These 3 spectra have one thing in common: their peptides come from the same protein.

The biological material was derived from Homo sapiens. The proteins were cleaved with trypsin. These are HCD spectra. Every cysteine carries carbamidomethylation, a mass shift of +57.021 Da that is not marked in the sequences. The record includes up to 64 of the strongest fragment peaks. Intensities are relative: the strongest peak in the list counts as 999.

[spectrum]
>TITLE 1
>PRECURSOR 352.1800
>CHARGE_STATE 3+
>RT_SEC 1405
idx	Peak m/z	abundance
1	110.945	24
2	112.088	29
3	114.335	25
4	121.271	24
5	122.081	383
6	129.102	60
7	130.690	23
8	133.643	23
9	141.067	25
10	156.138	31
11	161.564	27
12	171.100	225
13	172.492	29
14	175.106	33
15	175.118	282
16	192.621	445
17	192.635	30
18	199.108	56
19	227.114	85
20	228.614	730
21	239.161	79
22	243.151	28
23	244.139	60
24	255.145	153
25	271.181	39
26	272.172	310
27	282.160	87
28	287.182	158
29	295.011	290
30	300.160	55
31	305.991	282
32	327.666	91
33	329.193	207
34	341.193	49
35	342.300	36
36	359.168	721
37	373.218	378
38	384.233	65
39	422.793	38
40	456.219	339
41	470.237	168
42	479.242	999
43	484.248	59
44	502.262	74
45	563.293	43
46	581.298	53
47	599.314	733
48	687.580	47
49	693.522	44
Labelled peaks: 112.09 = immonium R-NH3 | 171.10 = b3++ | 175.12 = y1 | 199.11 = internal TP | 228.61 = b4++ | 244.14 = internal SR | 255.15 = y2-NH3 | 272.17 = y2 | 300.16 = y5++ | 341.19 = b3 | 359.17 = internal SRD | 373.22 = y3 | 456.22 = b4 | 470.24 = y8-H2O++ | 479.24 = y8++ | 484.25 = y4-H2O | 502.26 = y4 | 581.30 = y5-H2O | 599.31 = y5
Candidates:
1) PSRDPETPR (prob. 99%)

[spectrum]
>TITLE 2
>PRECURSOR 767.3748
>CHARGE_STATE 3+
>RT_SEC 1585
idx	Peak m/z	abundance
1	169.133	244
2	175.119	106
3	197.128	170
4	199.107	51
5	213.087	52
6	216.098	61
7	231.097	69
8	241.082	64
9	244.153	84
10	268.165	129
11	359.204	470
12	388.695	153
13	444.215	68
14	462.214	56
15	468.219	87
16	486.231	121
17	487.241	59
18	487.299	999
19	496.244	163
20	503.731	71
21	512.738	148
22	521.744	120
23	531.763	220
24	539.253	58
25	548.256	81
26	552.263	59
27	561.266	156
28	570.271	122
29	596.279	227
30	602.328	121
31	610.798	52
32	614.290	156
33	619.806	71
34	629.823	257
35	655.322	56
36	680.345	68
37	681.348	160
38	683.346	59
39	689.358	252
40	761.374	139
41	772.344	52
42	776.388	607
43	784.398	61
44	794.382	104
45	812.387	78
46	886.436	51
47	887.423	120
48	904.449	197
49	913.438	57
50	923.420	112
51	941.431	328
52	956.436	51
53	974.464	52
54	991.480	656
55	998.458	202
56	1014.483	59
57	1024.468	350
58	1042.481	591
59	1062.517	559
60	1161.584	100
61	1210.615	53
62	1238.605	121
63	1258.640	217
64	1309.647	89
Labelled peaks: 169.13 = internal PV-CO | 175.12 = y1 | 197.13 = internal PV | 199.11 = internal PT | 216.10 = internal SQ | 231.10 = a2 | 241.08 = b2-H2O | 244.15 = y4++ | 268.17 = internal PVA | 359.20 = y3 | 388.70 = y7++ | 444.22 = y8-NH3++ | 462.21 = b8-H2O++ | 468.22 = b4-H2O | 486.23 = b4 | 487.24 = y9-H2O++ | 487.30 = y4 | 496.24 = y9++ | 512.74 = b9-H2O++ | 521.74 = b9++ | 531.76 = y10++ | 561.27 = b10-H2O++ | 570.27 = b10++ | 596.28 = b5-H2O | 602.33 = y5 | 610.80 = b11-H2O++ | 614.29 = b5 | 619.81 = b11++ | 629.82 = y12++ | 655.32 = b12++ | 680.35 = y13++ | 681.35 = y19+++ | 689.36 = y6 | 761.37 = precursor-H2O+++ | 776.39 = y7 | 784.40 = a7 | 794.38 = b7-H2O | 812.39 = b7 | 886.44 = y8-H2O | 887.42 = y8-NH3 | 904.45 = y8 | 913.44 = a8 | 923.42 = b8-H2O | 941.43 = b8 | 991.48 = y9 | 1014.48 = a9 | 1024.47 = b9-H2O | 1042.48 = b9 | 1062.52 = y10 | 1161.58 = y11 | 1238.61 = b11 | 1258.64 = y12 | 1309.65 = b12
Candidates:
1) EEARQPTETPVASQSSDKPSR (prob. 99%)

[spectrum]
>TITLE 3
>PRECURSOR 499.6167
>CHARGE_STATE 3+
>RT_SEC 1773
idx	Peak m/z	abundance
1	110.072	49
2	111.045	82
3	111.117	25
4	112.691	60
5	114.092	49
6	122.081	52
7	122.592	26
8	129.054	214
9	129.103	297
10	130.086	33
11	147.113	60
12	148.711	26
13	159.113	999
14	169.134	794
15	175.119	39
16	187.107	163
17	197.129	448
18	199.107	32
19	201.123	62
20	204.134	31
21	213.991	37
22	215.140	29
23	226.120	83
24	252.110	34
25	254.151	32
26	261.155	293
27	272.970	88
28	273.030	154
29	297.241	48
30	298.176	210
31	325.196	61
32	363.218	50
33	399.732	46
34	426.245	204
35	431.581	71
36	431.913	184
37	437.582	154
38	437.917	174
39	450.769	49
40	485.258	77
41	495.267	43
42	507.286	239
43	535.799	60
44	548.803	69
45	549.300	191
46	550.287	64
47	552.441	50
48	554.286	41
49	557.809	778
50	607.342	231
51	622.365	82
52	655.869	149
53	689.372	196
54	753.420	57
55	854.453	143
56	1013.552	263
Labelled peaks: 110.07 = immonium H | 129.10 = y1-H2O | 130.09 = y1-NH3 | 147.11 = y1 | 159.11 = a2 | 169.13 = internal VP-CO | 187.11 = b2 | 197.13 = internal VP | 199.11 = internal TP | 201.12 = internal VT | 252.11 = internal HN | 261.16 = y2 | 298.18 = internal PVT | 325.20 = internal PAR | 426.25 = internal TPAR | 437.58 = y12+++ | 437.92 = y12+++ iso1 | 495.27 = y4 | 507.29 = y9++ | 548.80 = y10-H2O++ | 549.30 = y10-NH3++ | 557.81 = y10++ | 607.34 = y11++ | 622.37 = internal PVTPAR | 655.87 = y12++ | 689.37 = y6
Candidates:
1) SVPVTPARPPPHNK (prob. 99%)

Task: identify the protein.
Cell division cycle-associated protein 3 (CDCA3, Q99618).

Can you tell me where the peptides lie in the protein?
SVPVTPARPPPHNK (6-19), EEARQPTETPVASQSSDKPSR (153-173), PSRDPETPR (171-179).

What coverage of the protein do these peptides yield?
Coverage by residue: 41 of 268 (15%).